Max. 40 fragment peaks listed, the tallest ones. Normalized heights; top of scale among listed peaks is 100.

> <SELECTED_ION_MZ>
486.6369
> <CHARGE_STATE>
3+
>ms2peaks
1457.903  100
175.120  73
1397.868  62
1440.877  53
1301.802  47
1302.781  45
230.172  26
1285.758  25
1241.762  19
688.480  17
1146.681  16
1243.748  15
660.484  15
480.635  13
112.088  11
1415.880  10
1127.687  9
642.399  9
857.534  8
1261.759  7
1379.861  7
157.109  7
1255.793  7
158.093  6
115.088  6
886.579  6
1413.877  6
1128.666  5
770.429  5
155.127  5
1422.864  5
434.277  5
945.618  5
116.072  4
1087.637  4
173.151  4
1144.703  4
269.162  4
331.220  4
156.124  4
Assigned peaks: 1457.903 = parent, 175.120 = y1, 230.172 = tag ion, 688.480 = b2, 660.484 = a2, 480.635 = parent-H2O^3, 112.088 = imm. R-NH3, 1127.687 = b7, 642.399 = b8^2, 157.109 = y1-H2O, 158.093 = y1-NH3, 886.579 = b4, 770.429 = y7, 331.220 = b1
Proposed peptide: (tmt)-TK(tmt)PTSPGRR, 99%
Formula: C57[13C]8H114N18[15N]2O17 | Monoisotopic mass: 1456.8880 Da | Precursor error: +0.6 ppm | Intensity explained: 44% | Bond coverage: 5 of 8 | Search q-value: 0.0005

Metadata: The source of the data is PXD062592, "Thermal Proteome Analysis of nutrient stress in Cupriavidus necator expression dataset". Sample from Cupriavidus necator H16. Conditions of this sample: strain: H16; material: cells. The protease here was trypsin. Instrument = Q Exactive. Charge deconvolution was applied to those fragments whose charge was readable.